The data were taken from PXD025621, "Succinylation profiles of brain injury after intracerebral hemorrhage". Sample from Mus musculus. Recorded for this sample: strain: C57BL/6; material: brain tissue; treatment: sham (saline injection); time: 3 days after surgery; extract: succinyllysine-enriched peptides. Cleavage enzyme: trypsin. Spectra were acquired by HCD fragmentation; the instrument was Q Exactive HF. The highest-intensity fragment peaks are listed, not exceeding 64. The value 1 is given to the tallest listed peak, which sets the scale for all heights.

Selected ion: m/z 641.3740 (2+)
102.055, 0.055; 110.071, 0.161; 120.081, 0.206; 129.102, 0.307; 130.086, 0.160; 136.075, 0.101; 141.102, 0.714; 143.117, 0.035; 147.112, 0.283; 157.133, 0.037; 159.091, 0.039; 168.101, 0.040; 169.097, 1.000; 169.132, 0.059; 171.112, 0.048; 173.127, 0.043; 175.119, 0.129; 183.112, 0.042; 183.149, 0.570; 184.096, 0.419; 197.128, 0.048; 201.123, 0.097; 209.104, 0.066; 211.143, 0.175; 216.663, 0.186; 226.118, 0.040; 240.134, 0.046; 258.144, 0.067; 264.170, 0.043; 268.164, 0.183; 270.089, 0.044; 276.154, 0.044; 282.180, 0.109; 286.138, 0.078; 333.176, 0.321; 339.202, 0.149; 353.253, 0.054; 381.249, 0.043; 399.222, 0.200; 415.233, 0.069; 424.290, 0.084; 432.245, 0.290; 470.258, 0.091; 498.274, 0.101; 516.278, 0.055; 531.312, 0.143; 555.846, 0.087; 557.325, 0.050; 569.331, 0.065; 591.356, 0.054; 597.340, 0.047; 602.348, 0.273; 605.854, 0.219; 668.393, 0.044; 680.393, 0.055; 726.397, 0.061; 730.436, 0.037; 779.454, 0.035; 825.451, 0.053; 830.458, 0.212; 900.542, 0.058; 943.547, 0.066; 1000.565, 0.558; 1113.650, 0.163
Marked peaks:
mz,ion
147.112,y1 +K
276.154,y2 +E
333.176,y3 +G
432.245,y4 +V
531.312,y5 +V
602.348,y6 +A
830.458,y7 +K(+100.02)
943.547,y8 +L
1000.565,y9 +G
1113.650,y10 +I
557.325,y10²⁺
605.854,y11²⁺ +P
169.097,b2 +AP
282.180,b3 +I
339.202,b4 +G
680.393,b6 +LK(+100.02)
129.102,y1-H2O
130.086,y1-NH3
258.144,y2-H2O
597.340,y11-NH3²⁺
264.170,b3-H2O
141.102,a2
143.117,int. IG-CO
171.112,int. IG
183.149,int. PI-CO
211.143,int. PI
268.164,int. PIG
286.138,int. VGE
381.249,int. PIGL
399.222,int. GLK(+100.02)
470.258,int. GLK(+100.02)A
102.055,immonium E
Best hit: APIGLK(+100.02)AVVGEK
Confidence in the match: fairly high
Calculated monoisotopic mass: 1280.7340 Da | Precursor mass error: -0.4 ppm | Intensity explained: 72% | Bond coverage: 11 of 11 | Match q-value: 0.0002 | Observed mass: 1280.733 Da